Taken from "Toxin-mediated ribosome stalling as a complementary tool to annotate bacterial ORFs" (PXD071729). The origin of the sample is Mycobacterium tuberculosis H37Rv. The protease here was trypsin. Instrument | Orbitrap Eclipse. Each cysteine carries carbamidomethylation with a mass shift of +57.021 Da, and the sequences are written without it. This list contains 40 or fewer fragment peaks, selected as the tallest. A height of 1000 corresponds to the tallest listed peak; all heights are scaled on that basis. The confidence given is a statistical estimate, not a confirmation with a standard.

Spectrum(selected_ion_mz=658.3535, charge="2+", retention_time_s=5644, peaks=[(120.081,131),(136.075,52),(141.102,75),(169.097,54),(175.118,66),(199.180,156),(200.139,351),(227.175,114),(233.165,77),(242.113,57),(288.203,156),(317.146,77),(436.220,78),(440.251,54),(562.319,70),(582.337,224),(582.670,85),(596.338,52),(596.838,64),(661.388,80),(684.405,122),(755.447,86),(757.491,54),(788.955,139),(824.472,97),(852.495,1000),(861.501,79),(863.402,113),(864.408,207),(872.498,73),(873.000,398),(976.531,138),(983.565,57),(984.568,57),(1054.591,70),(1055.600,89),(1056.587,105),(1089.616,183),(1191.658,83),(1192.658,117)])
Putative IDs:
  STAGFPAPLADLR (confidence 99%)
Theoretical neutral mass: 1314.6932 Da; Mass error: -0.6 ppm; Intensity explained: 34%; Bond coverage: 7 of 12; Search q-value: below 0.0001; Organism: Mycobacterium tuberculosis; Residues whose order the peaks leave open: S1-A3, P8-D11
Ion assignments:
y8: 852.495
y2: 288.203
F immonium: 120.081
y6: 684.405
y10: 1056.587
y7: 755.447
b4: 317.146
y1: 175.118
b3-H2O: 242.113
Another precursor seems to contribute: ILIDSLVSAGTVK (2+, m/z 658.40): b2 227.175, y6 562.319, y7 661.388, y9 861.501, y10 976.531, y11 1089.616